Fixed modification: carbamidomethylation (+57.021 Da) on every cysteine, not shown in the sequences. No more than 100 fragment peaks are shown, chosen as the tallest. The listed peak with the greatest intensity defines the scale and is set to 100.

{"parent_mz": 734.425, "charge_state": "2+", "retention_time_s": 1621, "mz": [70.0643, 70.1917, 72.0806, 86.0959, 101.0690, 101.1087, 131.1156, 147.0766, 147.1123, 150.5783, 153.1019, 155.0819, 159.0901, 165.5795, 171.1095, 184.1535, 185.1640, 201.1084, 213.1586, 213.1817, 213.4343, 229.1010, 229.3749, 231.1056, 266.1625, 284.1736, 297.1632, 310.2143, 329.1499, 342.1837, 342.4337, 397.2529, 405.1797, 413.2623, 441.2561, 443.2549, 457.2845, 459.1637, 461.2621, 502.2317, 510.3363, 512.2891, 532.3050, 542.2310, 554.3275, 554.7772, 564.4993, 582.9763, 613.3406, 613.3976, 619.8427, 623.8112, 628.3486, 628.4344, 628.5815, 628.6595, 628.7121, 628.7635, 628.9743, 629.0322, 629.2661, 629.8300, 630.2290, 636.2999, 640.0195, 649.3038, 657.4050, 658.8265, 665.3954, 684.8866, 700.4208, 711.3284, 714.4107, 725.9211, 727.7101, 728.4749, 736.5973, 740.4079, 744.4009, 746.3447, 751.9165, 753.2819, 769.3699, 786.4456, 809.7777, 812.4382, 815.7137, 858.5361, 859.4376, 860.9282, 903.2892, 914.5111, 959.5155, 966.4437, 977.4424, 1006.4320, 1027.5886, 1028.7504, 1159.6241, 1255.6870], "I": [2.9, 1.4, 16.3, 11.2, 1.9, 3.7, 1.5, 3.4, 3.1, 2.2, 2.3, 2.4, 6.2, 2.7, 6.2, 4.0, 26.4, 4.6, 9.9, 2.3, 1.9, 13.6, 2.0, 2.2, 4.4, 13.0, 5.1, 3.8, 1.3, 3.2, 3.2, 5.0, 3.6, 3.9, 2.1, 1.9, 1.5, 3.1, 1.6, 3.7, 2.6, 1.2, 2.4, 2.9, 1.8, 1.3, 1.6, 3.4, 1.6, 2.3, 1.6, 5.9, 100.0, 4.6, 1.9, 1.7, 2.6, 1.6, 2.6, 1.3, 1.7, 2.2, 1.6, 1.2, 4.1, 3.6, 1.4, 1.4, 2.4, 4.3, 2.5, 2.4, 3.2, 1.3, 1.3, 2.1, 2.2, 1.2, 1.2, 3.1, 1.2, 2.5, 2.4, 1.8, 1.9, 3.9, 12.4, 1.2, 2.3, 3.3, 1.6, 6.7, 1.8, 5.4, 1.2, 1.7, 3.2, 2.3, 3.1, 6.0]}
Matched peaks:
* 147.1123 = y1 +K
* 284.1736 = y2 +H
* 397.2529 = y3 +I
* 510.3363 = y4 +I
* 657.4050 = y5 +F
* 786.4456 = y6 +E
* 914.5111 = y7 +Q
* 1027.5886 = y8 +L
* 1255.6870 = y10 +PM
* 628.3486 = y10^2
* 684.8866 = y11^2 +I
* 213.1586 = b2 +VI
* 310.2143 = b3 +P
* 441.2561 = b4 +M
* 554.3275 = b5 +L
* 266.1625 = y2-H2O
* 619.8427 = y10-NH3^2
* 185.1640 = a2
* 725.9211 = prec-NH3^2
* 229.1010 = PM internal
* 342.1837 = IPM internal
* 502.2317 = MLQE internal
* 70.0643 = Imm-P
* 72.0806 = Imm-V
* 86.0959 = Imm-L/I
* 101.0690 = Imm-Q
Candidate: VIPMLQEFIIHK
Assignment confidence: high, 99%
Formula: C70H114N16O16S
Monoisotopic mass: 1466.8319 Da
Cleavages seen: 11 of 11
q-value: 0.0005
Measured neutral mass: 1466.835 Da
Order taken from the database: none

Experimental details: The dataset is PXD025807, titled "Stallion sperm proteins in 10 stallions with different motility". The sample is from Equus caballus. Split-sample study of stallion ejaculates: each ejaculate from 10 stallions was analysed as fresh spermatozoa and, from a second aliquot, as frozen-thawed spermatozoa. Label-free proteomics was used to find proteins that discriminate fresh from cryopreserved sperm and relate to motility. Conditions of this sample: material: spermatozoa; method: reversed-phase UHPLC, positive ESI, Q-TOF, auto MS/MS, label-free. Peptides were generated by digestion with trypsin. Fragmentation technique: CID.